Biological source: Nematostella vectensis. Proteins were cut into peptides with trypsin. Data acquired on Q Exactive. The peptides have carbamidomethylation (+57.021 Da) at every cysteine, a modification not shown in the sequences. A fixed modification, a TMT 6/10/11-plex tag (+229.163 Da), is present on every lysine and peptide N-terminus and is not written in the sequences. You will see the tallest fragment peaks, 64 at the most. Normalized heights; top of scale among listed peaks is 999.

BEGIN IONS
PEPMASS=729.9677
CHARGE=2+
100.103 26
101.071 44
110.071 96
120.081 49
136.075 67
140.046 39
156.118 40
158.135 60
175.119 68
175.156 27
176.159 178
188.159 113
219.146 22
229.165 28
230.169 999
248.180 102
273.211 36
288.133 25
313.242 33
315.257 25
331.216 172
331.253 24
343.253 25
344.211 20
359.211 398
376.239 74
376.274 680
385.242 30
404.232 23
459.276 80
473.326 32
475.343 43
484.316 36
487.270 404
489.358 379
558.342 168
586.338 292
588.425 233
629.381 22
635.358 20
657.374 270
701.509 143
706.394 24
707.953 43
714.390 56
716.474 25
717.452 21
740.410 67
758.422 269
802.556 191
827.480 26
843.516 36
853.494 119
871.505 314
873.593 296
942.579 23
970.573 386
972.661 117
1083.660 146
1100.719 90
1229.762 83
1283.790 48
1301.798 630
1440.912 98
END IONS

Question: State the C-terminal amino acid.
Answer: Lysine, K.

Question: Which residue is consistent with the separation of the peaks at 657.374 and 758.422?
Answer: The gap equals 101.048 and corresponds to threonine (T), which has a residue mass of 101.048.

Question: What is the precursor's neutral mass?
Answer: M = (m/z − 1.00728) × 2 = 1457.921 Da.

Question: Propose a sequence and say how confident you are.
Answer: EQVATLVIK (very strong, 99%)

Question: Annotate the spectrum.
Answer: 101.07 is immonium Q | 230.17 is whole tag | 331.22 is a_1 | 359.21 is b_1 | 376.27 is y_1 | 385.24 is internal VATL | 459.28 is a_2 | 487.27 is b_2 | 489.36 is y_2 | 558.34 is a_3 | 586.34 is b_3 | 588.43 is y_3 | 629.38 is a_4 | 657.37 is b_4 | 701.51 is y_4 | 740.41 is b_5-H2O | 758.42 is b_5 | 802.56 is y_5 | 843.52 is a_6 | 853.49 is b_6-H2O | 871.51 is b_6 | 873.59 is y_6 | 942.58 is a_7 | 970.57 is b_7 | 972.66 is y_7 | 1083.66 is b_8 | 1100.72 is y_8

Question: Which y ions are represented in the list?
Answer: y1, y2, y3, y4, y5, y6, y7 and y8.